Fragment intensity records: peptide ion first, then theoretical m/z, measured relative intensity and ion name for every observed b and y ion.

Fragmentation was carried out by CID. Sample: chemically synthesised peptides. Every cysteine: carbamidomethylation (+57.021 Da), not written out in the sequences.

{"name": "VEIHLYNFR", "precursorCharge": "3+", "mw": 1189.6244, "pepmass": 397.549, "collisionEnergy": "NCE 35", "Mz": [1016.520,869.452,849.437,755.409,712.378,599.294,592.345,546.285,481.764,479.261,436.230,435.229,425.222,378.208,356.692,342.202,322.187,300.150,296.676,240.134,229.118,218.619,175.119,161.597], "I": [1,1,1,1,22,19,2,100,4,13,17,1,1,2,11,1,4,1,4,3,42,1,1,1], "ann": ["b8+","b7+","y6+","b6+","y5+","y4+","b5+","y8++","y7++","b4+","y3+","b7++","y6++","b6++","y5++","b3+","y2+","y4++","b5++","b4++","b2+","y3++","y1+","y2++"]}

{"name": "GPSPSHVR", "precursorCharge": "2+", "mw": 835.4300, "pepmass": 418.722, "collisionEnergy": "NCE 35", "Mz": [682.363,662.326,595.331,563.257,498.278,426.198,411.246,390.212,341.685,339.166,331.666,298.169,282.132,274.187,249.643,242.114,175.119,155.081], "I": [32,7,100,10,12,3,12,17,35,4,3,48,1,7,3,25,18,9], "ann": ["y6+","b7+","y5+","b6+","y4+","b5+","y3+","y7++","y6++","b4+","b7++","y5++","b6++","y2+","y4++","b3+","y1+","b2+"]}

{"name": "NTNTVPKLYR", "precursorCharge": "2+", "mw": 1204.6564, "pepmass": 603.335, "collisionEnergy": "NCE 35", "Mz": [1091.621,1031.552,990.573,876.530,868.489,775.482,755.405,676.414,627.310,579.361,546.314,530.257,495.790,451.266,438.769,434.748,431.188,388.245,378.206,338.711,338.182,330.141,216.098,175.119], "I": [1,2,12,15,2,17,1,100,1,3,18,5,37,5,1,1,8,1,1,2,5,2,9,1], "ann": ["y9+","b9+","y8+","y7+","b8+","y6+","b7+","y5+","b6+","y4+","y9++","b5+","y8++","y3+","y7++","b8++","b4+","y6++","b7++","y5++","y2+","b3+","b2+","y1+"]}

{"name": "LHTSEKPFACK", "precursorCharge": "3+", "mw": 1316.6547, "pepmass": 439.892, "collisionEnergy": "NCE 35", "Mz": [1011.526,966.471,940.489,879.439,793.420,750.397,696.367,622.302,602.793,586.282,568.273,534.263,525.249,506.267,483.739,470.748,440.223,378.181,375.702,352.198,348.687,311.655,307.143,263.128,251.150,154.075,147.113], "I": [1,1,1,1,1,1,6,29,11,6,9,100,24,1,19,1,1,5,4,4,1,58,1,1,46,1,1], "ann": ["b9+","y8+","b8+","y7+","b7+","y6+","b6+","y5+","y10++","b10++","b5+","y9++","y4+","b9++","y8++","b8++","y7++","y3+","y6++","b3+","b6++","y5++","y2+","y4++","b2+","y2++","y1+"]}

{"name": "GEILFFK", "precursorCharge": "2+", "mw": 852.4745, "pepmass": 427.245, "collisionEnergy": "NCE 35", "Mz": [707.376,667.418,560.308,554.334,441.250,413.239,398.734,334.213,300.155,294.181,187.071,147.113], "I": [5,100,6,54,26,14,1,9,22,7,34,2], "ann": ["b6+","y5+","b5+","y4+","y3+","b4+","y6++","y5++","b3+","y2+","b2+","y1+"]}

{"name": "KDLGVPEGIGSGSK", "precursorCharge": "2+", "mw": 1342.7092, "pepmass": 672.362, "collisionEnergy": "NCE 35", "Mz": [1215.622,1197.611,1110.579,1100.595,1053.557,987.511,966.525,930.489,909.504,831.421,796.420,739.398,734.368,610.356,608.314,605.325,599.309,555.793,550.801,548.304,527.282,513.303,494.259,465.748,455.256,435.220,416.214,414.235,378.198,370.203,357.213,303.166,291.166,244.129,234.145], "I": [14,3,3,7,1,8,1,4,5,100,1,3,2,1,1,7,1,6,1,1,1,39,1,1,1,7,1,2,1,1,5,1,1,7,1], "ann": ["y13+","b13+","b12+","y12+","b11+","y11+","b10+","y10+","b9+","y9+","b8+","b7+","y8+","b6+","y13++","y7+","b13++","b12++","y12++","y6+","b11++","b5+","y11++","y10++","b9++","y5+","y9++","b4+","y4+","b7++","b3+","y7++","y3+","b2+","y2+"]}

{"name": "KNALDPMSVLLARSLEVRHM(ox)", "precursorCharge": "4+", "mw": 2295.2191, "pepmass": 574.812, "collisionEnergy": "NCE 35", "Mz": [1496.825,1182.655,1114.579,1069.571,1027.548,997.564,992.029,956.487,935.487,919.514,887.440,877.974,869.980,857.419,829.447,805.458,800.408,770.387,763.927,748.916,723.382,720.411,705.400,687.324,685.368,670.877,665.379,639.346,627.350,623.994,614.335,613.345,591.831,585.652,580.322,557.793,553.301,542.293,537.308,535.289,522.274,509.621,499.613,480.610,478.747,459.213,444.224,429.213,427.266,400.708,385.697,372.198,344.166,320.177,314.182,303.112,296.485,279.644,267.474,243.145,230.110,214.137,186.765,166.053], "I": [1,1,1,2,1,1,9,13,13,1,1,15,12,9,5,2,1,13,86,5,21,30,3,6,5,100,3,16,1,4,91,1,4,12,6,28,2,19,1,9,7,10,1,10,3,2,1,5,4,1,1,2,1,2,1,1,1,6,1,1,1,1,1,1], "ann": ["b14+","b11+","y9+","b10+","y18++","b18++","y17++","b9+","y16++","b17++","y7+","y15++","b16++","b8+","y14++","b15++","y6+","b7+","y13++","b14++","y19+++","y12++","b13++","y5+","y18+++","y11++","b18+++","b6+","b12++","y16+++","y10++","b17+++","b11++","y15+++","b16+++","y9++","y14+++","b5+","b15+++","b10++","y8++","y13+++","b14+++","y12+++","b9++","y3+","y7++","b8++","b4+","y6++","b7++","y9+++","y5++","b6++","b3+","y2+","y7+++","y4++","y6+++","b2+","y3++","b4++","y4+++","y1+"]}

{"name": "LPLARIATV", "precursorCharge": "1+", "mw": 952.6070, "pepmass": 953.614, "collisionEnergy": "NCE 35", "Mz": [840.530,836.535,743.477,735.488,664.450,630.393,559.356,551.366,403.255,395.265,324.228,290.171], "I": [13,84,17,31,19,25,10,100,1,15,14,1], "ann": ["y8+","b8+","y7+","b7+","b6+","y6+","y5+","b5+","y4+","b4+","b3+","y3+"]}

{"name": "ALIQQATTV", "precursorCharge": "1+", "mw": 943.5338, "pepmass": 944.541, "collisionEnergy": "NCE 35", "Mz": [873.504,827.462,760.420,726.414,647.336,625.367,554.330,519.277,426.271,391.219,320.182,298.213], "I": [1,100,7,57,16,52,20,12,4,1,1,1], "ann": ["y8+","b8+","y7+","b7+","y6+","b6+","b5+","y5+","b4+","y4+","y3+","b3+"]}

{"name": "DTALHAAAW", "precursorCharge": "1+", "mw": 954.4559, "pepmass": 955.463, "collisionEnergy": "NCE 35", "Mz": [840.436,751.373,739.389,680.336,668.352,609.299,555.267,538.262,418.208,401.203,347.171,276.134], "I": [7,100,2,53,3,32,10,15,1,1,1,1], "ann": ["y8+","b8+","y7+","b7+","y6+","b6+","y5+","b5+","y4+","b4+","y3+","y2+"]}

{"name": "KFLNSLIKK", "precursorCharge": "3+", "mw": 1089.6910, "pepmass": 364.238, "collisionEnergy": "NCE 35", "Mz": [816.498,815.535,703.414,702.451,590.330,588.408,503.298,501.376,481.805,472.800,408.753,408.271,389.255,388.292,351.729,295.668,294.708,276.171,275.208,252.152,251.192,195.131,194.650,147.113,138.108], "I": [2,1,5,7,18,5,4,11,100,24,28,28,18,80,3,3,11,3,9,1,7,4,4,8,1], "ann": ["b7+","y7+","b6+","y6+","b5+","y5+","b4+","y4+","y8++","b8++","b7++","y7++","b3+","y3+","y6++","b5++","y5++","b2+","y2+","b4++","y4++","b3++","y3++","y1+","y2++"]}